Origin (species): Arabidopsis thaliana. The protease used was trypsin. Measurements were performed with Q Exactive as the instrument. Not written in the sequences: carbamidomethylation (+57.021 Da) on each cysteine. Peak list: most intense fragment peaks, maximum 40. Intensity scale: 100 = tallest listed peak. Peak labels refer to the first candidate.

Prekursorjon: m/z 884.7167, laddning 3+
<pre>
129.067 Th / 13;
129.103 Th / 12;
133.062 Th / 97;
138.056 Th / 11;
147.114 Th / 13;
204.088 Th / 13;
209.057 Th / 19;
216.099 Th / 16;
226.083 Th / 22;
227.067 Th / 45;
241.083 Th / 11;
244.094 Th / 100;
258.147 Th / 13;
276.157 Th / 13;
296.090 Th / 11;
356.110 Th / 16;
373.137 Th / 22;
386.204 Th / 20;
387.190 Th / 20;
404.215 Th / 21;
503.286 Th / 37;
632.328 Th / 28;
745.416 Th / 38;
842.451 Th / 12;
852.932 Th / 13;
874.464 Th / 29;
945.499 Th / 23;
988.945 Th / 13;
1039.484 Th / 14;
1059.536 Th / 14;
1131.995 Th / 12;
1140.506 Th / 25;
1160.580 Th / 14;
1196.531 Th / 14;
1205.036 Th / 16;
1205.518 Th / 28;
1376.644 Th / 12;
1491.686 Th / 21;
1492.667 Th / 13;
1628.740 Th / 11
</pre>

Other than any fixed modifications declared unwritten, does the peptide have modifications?
No, there is none to report.

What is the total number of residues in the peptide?
23 residues long.

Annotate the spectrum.
129.10 is y1-H2O, 147.11 is y1, 216.10 is a2, 226.08 is b2-H2O, 227.07 is b2-NH3, 244.09 is b2, 258.15 is y2-H2O, 276.16 is y2, 356.11 is b3-NH3, 373.14 is b3, 386.20 is y3-H2O, 387.19 is y3-NH3, 404.22 is y3, 503.29 is y4, 632.33 is y5, 745.42 is y6, 874.46 is y7, 945.50 is y8, 988.95 is y17^2, 1039.48 is y18^2, 1059.54 is y9, 1132.00 is y20-NH3^2, 1140.51 is y20^2, 1160.58 is y10, 1205.04 is y21^2, 1376.64 is y12, 1491.69 is y13, 1628.74 is y14

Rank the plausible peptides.
DQESDTSNFHDSETNAELEVQEK
Estimated probability: 99%
Runners-up: -

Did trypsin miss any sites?
Zero.

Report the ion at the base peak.
m/z 244.094: b2, the first 2 residues (DQ), charge 1+.

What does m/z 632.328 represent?
The signal at m/z 632.328 is annotated y5: the last 5 residues (EVQEK), charge 1+.

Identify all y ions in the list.
y1, y2, y3, y4, y5, y6, y7, y8, y9, y10, y12, y13, y14, y17, y18, y20 and y21.